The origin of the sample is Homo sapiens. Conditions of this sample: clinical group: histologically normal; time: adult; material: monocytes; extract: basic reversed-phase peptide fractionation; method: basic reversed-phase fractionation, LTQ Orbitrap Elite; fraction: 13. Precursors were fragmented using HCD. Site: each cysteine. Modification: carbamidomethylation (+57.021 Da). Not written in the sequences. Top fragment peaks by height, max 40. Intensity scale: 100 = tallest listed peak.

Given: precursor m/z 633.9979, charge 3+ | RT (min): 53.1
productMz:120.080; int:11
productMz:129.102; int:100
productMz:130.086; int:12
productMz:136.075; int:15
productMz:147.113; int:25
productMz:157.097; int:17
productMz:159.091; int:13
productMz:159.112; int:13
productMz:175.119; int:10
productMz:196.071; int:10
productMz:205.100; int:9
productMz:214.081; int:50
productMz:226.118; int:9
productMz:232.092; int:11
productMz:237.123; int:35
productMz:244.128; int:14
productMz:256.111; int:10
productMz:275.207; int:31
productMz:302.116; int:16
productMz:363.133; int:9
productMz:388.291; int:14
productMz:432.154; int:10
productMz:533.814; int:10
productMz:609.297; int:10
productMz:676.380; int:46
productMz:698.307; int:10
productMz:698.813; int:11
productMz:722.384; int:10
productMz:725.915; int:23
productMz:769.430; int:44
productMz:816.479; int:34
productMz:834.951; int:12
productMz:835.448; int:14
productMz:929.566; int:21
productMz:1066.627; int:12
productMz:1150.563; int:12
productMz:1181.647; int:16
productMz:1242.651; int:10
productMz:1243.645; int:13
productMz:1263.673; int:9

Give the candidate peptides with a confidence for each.
[Carbamyl]-STMSVGIDHLALDEIKK [firm]

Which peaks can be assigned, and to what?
{"y1": 147.113, "y2": 275.207, "y3": 388.291, "y7": 816.479, "y8": 929.566, "y9": 1066.627, "y9 2+": 533.814, "y10": 1181.647, "y12 2+": 676.380, "y13 2+": 725.915, "y14 2+": 769.430, "y15 2+": 834.951, "b2": 232.092, "b3": 363.133, "y1-H2O": 129.102, "y1-NH3": 130.086, "b2-H2O": 214.081, "b4-H2O": 432.154, "VG internal": 157.097, "SVG-H2O internal": 226.118, "SVG internal": 244.128, "y15 2+ 13C": 835.448}

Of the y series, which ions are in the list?
y1, y2, y3, y7, y8, y9, y10, y12, y13, y14 and y15.

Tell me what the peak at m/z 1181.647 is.
Peak m/z 1181.647 -> y10: the last 10 residues (DHLALDEIKK), charge 1+.

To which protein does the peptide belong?
Glyoxylate reductase/hydroxypyruvate reductase (GRHPR, Q9UBQ7), residues 79 to 95.